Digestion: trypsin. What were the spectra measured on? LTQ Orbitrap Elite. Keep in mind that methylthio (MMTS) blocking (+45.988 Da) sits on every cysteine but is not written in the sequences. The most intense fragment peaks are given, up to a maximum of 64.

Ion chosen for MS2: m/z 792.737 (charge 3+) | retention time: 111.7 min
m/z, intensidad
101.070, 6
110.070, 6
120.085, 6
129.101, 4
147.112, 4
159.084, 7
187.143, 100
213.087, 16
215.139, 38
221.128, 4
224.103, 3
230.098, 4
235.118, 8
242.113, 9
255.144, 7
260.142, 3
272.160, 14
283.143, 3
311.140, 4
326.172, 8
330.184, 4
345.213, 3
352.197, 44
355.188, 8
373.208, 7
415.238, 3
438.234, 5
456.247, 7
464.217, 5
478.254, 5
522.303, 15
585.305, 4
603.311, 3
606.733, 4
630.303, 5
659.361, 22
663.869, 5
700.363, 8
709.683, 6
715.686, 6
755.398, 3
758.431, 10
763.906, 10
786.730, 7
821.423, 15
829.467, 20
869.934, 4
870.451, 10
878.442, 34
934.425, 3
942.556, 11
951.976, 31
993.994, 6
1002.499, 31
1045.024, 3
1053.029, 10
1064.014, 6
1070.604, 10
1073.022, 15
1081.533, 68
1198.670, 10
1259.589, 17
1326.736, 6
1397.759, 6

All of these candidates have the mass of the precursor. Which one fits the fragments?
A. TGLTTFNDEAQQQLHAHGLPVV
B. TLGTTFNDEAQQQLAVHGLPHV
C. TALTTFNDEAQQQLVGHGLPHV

Best fit: B
The counts of b and y ions that match are 16 for A, 24 for B and 5 for C.

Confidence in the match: 99%
Annotation:
imm(Q): 101.070
imm(H): 110.070
a2+: 187.143
b2+: 215.139
PH internal: 235.118
y2+: 255.144
b3+: 272.160
y6++: 330.184
a4+: 345.213
y3+: 352.197
b4+: 373.208
y8++: 415.238
b5-H2O+: 456.247
y5+: 522.303
b6-H2O+: 603.311
y6+: 659.361
y12++: 663.869
y14-NH3++: 755.398
y7+: 758.431
y14++: 763.906
parent-H2O+++: 786.730
y15++: 821.423
y8+: 829.467
y16-NH3++: 869.934
y16++: 878.442
y9+: 942.556
y17++: 951.976
y18-NH3++: 993.994
y18++: 1002.499
y19++: 1053.029
y10+: 1070.604
y20-NH3++: 1073.022
y20++: 1081.533
y11+: 1198.670
y12+: 1326.736
y13+: 1397.759